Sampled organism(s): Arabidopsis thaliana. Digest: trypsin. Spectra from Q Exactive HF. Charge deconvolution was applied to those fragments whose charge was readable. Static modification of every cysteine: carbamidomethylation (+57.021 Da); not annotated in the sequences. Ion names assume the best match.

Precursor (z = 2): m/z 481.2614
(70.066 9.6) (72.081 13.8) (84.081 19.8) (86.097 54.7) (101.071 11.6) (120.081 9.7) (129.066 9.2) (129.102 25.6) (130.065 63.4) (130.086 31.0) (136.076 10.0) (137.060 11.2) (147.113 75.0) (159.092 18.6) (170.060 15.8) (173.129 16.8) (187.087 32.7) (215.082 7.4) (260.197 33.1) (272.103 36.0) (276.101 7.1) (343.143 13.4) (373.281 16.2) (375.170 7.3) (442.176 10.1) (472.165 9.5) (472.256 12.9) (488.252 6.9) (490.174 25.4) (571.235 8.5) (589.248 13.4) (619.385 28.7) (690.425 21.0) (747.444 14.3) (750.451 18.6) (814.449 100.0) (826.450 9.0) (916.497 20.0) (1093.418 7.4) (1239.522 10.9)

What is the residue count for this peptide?
The peptide is 8 residues long.

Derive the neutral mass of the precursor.
Using (m/z − 1.00728) × 2, the mass is 960.508 Da.

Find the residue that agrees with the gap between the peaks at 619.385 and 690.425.
The step is 71.040; alanine (A) has residue mass 71.037 and matches it.

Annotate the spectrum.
{"y1 +K": 147.11, "y2 +I": 260.20, "y3 +I": 373.28, "y5 +M(+15.99)V": 619.39, "y6 +A": 690.43, "y7 +G": 747.44, "b1 +(+27.99)-W": 215.08, "b2 +G": 272.10, "b3 +A": 343.14, "b4 +M(+15.99)": 490.17, "b5 +V": 589.25, "y1-H2O": 129.10, "y1-NH3": 130.09, "b4-H2O": 472.17, "b5-H2O": 571.24, "a1": 187.09, "parent-H2O^2+": 472.26, "internal GA-CO": 101.07, "internal GA": 129.07, "internal GAM(+15.99)": 276.10, "internal GAM(+15.99)V": 375.17, "immonium V": 72.08, "immonium K-NH3": 84.08, "immonium L/I": 86.10, "immonium W": 159.09}

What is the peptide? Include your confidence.
1) (+27.99)-WGAM(+15.99)VIIK [90%]

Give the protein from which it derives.
Acetyl-CoA carboxylase 1 (ACC1, Q38970), residues 1135 to 1142 (other genes whose proteins hold it: 3).

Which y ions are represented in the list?
y1, y2, y3, y5, y6 and y7.

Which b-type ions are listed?
b1, b2, b3, b4 and b5.